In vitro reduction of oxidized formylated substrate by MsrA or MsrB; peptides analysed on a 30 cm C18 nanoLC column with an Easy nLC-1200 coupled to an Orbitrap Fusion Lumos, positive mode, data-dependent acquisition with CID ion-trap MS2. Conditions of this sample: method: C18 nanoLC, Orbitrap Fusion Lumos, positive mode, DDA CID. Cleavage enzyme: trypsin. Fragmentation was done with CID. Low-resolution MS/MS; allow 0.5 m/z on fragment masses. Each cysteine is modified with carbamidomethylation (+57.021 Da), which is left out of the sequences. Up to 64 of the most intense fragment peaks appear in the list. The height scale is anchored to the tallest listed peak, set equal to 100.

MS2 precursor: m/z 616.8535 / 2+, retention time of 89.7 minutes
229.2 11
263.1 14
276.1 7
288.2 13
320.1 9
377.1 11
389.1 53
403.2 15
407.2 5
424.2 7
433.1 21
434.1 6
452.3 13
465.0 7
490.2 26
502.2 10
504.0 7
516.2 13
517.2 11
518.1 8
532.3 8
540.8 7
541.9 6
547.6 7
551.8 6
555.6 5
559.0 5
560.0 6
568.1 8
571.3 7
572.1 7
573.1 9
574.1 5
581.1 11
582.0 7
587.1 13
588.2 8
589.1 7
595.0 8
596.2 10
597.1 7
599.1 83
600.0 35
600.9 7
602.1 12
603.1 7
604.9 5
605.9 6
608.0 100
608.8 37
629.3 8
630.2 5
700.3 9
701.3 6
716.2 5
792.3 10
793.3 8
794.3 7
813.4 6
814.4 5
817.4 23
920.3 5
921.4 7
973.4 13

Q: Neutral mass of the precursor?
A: Take the m/z, subtract 1.00728, multiply what remains by 2, and you get 1231.692 Da.

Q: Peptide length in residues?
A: It contains 10 residues.

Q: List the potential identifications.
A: {"QAIQYLLDLR": "99%"}

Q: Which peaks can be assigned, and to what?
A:
y2 288.2
y3 403.2
b4-NH3 424.2
y4 516.2
b5-NH3 587.1
p-H2O++ 608.0
y5 629.3
b6-NH3 700.3
y6 792.3
b7-NH3 813.4
y7 920.3

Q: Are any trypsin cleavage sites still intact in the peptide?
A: None.